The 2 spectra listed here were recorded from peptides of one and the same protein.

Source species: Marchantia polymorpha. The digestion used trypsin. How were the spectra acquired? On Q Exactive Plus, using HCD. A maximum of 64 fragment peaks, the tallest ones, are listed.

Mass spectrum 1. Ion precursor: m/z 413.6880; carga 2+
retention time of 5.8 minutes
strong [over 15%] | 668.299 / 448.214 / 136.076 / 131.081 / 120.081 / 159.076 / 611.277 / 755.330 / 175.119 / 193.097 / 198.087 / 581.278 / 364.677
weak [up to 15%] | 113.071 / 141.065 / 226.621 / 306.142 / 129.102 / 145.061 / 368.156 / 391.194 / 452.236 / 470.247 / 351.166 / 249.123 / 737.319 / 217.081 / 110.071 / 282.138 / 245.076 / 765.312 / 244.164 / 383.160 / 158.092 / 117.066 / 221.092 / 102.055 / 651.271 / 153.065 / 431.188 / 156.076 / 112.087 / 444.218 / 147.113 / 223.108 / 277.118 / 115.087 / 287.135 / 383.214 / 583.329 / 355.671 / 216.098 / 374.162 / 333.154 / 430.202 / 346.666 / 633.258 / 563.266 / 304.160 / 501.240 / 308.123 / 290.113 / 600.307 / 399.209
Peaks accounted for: 175.119 y1 +R, 304.160 y2 +E, 391.194 y3 +S, 448.214 y4 +G, 611.277 y5 +Y, 306.142 y5 2+, 668.299 y6 +G, 755.330 y7 +S, 159.076 b2 +AS, 216.098 b3 +G, 158.092 y1-NH3, 287.135 y2-NH3, 430.202 y4-H2O, 431.188 y4-NH3, 651.271 y6-NH3, 737.319 y7-H2O, 141.065 b2-H2O, 198.087 b3-H2O, 131.081 a2, 117.066 internal-SG-CO, 145.061 internal-SG, 193.097 internal-GY-CO, 217.081 internal-SE, 221.092 internal-GY, 290.113 internal-SGY-H2O, 308.123 internal-SGY, 102.055 E immonium, 112.087 R-NH3 immonium, 136.076 Y immonium
First choice: ASGYGSER, probability 99%

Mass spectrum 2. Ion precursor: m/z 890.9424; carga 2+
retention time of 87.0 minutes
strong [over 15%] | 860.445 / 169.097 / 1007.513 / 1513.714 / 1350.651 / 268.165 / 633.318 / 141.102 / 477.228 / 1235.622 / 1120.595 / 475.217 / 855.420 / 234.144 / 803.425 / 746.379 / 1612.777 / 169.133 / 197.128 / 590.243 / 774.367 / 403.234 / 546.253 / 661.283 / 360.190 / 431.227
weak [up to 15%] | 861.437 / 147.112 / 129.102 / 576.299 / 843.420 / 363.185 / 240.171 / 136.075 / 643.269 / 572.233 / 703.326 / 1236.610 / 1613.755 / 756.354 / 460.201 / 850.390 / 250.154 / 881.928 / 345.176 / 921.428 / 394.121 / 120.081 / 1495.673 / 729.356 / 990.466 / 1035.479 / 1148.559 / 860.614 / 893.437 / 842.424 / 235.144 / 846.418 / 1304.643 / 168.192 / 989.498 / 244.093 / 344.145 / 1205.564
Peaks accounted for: 147.112 y1 +K, 234.144 y2 +S, 363.185 y3 +E, 477.228 y4 +N, 576.299 y5 +V, 633.318 y6 +G, 803.425 y8 +GL, 860.445 y9 +G, 1007.513 y10 +F, 1120.595 y11 +L, 1235.622 y12 +D, 1350.651 y13 +D, 1513.714 y14 +Y, 1612.777 y15 +V, 855.420 y16 2+ +P, 169.097 b2 +AP, 268.165 b3 +V, 431.227 b4 +Y, 546.253 b5 +D, 661.283 b6 +D, 774.367 b7 +L, 921.428 b8 +F, 1035.479 b10 +GG, 1148.559 b11 +L, 1304.643 b13 +GV, 129.102 y1-H2O, 345.176 y3-H2O, 460.201 y4-NH3, 843.420 y9-NH3, 989.498 y10-H2O, 846.418 y16-H2O 2+, 250.154 b3-H2O, 643.269 b6-H2O, 756.354 b7-H2O, 141.102 a2, 240.171 a3, 403.234 a4, 893.437 a8, 881.928 precursor-H2O 2+, 169.133 internal-PV-CO, 197.128 internal-PV, 244.093 internal-NE, 344.145 internal-DDL, 360.190 internal-PVY, 394.121 internal-YDD, 475.217 internal-PVYD, 590.243 internal-PVYDD, 703.326 internal-PVYDDL, 120.081 F immonium, 136.075 Y immonium
First choice: APVYDDLFGGLGVNESK, probability 99%

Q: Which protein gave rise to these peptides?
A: J domain-containing protein (AXG93_2189s1230, A0A176WQV3).

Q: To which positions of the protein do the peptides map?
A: ASGYGSER (69-76), APVYDDLFGGLGVNESK (155-171).

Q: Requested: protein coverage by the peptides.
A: The peptides include 25 of the 949 residues of the protein (3%).